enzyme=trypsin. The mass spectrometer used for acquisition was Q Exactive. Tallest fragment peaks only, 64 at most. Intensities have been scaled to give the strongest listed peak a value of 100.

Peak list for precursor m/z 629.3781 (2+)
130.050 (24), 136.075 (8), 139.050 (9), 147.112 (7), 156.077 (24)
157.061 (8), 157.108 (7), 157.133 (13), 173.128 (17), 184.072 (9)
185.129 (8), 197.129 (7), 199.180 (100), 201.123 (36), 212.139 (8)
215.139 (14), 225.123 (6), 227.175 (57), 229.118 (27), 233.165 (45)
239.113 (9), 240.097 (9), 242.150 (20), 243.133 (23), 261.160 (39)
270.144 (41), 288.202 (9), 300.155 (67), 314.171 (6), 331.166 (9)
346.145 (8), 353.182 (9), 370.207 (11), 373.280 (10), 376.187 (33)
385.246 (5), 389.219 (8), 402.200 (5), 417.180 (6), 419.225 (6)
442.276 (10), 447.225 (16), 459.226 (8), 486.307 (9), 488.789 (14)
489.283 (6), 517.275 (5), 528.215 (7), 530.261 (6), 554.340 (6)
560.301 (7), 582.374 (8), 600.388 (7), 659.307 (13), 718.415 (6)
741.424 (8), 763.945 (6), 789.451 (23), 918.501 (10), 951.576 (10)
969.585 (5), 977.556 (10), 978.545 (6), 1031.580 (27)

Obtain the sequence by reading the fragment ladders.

The precursor's neutral mass is 1256.742 Da, given m/z 629.3781 and charge 2+.

Reading the y ions from the C-terminus, with water plus a proton (19.018) as the start:
y1 147.112: +128.094 = K
y3 373.280: +226.168 = a gap consistent with L/I + L/I
y ion 718.415: +345.135 = an unassigned stretch
y ion 789.451: +71.036 = A
y ion 918.501: +129.050 = E
y ion 1031.580: +113.079 = L/I
Gap from the last y ion to MH+: 226.17 = a gap consistent with L/I + L/I

Reading, N- to C-terminus: <gap 226.17>LEA<gap 345.135><gap 226.168>K (unresolved stretches are given as masses). Read L as L or I.

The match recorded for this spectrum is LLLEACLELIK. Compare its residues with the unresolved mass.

226.17 Da is LL, whose residues add up to 226.168.
345.135 Da is CLE, whose residues add up to 345.136.
226.168 Da is LI, whose residues add up to 226.168.
Total: 1256.741 Da calculated, 1256.742 Da from the precursor.

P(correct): 99%
Fragment ions:
ion	m/z
a2	199.180
b2	227.175
y9	1031.580
y7	789.451
y8	918.501
y3	373.280
internal-CLEL	459.226
internal-CLE	346.145
y1	147.112
internal-LEAC	417.180
internal-LEA	314.171
y6	718.415